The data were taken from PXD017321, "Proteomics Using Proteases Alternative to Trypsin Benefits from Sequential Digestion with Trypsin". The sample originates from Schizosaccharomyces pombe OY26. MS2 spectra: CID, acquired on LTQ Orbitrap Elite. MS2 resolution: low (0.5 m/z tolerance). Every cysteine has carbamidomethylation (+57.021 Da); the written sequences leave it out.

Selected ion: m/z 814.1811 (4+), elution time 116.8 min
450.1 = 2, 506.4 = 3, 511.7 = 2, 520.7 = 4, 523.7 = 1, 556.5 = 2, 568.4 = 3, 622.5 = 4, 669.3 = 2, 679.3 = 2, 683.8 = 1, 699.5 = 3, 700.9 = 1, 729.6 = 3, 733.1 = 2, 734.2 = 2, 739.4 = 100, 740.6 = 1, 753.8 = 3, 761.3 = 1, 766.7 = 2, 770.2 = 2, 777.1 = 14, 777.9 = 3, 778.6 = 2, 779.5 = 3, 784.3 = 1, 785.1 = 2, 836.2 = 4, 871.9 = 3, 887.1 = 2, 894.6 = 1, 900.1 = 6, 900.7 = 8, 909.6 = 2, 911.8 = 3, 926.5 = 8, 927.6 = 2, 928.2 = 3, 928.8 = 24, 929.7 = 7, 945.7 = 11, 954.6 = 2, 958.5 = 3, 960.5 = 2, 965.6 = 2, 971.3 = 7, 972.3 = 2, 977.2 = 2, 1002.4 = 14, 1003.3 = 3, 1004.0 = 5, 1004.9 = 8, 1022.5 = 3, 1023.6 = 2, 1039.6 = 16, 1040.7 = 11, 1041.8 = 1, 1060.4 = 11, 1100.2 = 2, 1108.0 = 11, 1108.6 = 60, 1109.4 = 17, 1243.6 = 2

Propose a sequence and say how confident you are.
  DEVQKVLNLPDFGGANVTIPYKLSVMKFM, 99%

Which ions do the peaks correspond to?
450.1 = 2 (?), 506.4 = 3 (?), 511.7 = 2 (?), 520.7 = 4 (?), 523.7 = 1 (?), 556.5 = 2 (?), 568.4 = 3 (?), 622.5 = 4 (y10^2), 669.3 = 2 (?), 679.3 = 2 (?), 683.8 = 1 (?), 699.5 = 3 (b6), 700.9 = 1 (?), 729.6 = 3 (y12^2), 733.1 = 2 (?), 734.2 = 2 (?), 739.4 = 100 (y20^3), 740.6 = 1 (?), 753.8 = 3 (?), 761.3 = 1 (?), 766.7 = 2 (?), 770.2 = 2 (?), 777.1 = 14 (y21^3), 777.9 = 3 (?), 778.6 = 2 (?), 779.5 = 3 (?), 784.3 = 1 (?), 785.1 = 2 (?), 836.2 = 4 (y14^2), 871.9 = 3 (?), 887.1 = 2 (?), 894.6 = 1 (?), 900.1 = 6 (y16^2), 900.7 = 8 (?), 909.6 = 2 (?), 911.8 = 3 (?), 926.5 = 8 (b8), 927.6 = 2 (b8+i), 928.2 = 3 (?), 928.8 = 24 (y17^2), 929.7 = 7 (?), 945.7 = 11 (?), 954.6 = 2 (?), 958.5 = 3 (?), 960.5 = 2 (?), 965.6 = 2 (y8-H2O), 971.3 = 7 (?), 972.3 = 2 (?), 977.2 = 2 (?), 1002.4 = 14 (y18^2), 1003.3 = 3 (?), 1004.0 = 5 (?), 1004.9 = 8 (?), 1022.5 = 3 (b9-NH3), 1023.6 = 2 (b9-NH3+i), 1039.6 = 16 (b9), 1040.7 = 11 (b9+i), 1041.8 = 1 (?), 1060.4 = 11 (?), 1100.2 = 2 (?), 1108.0 = 11 (y20^2), 1108.6 = 60 (?), 1109.4 = 17 (?), 1243.6 = 2 (y10)

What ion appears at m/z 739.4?
That peak, m/z 739.4, is y20^3: the last 20 residues (PDFGGANVTIPYKLSVMKFM), charge 3+.

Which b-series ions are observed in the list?
b6, b8 and b9.

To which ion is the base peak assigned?
m/z 739.4 is identified as y20^3, representing the last 20 residues (PDFGGANVTIPYKLSVMKFM), charge 3+.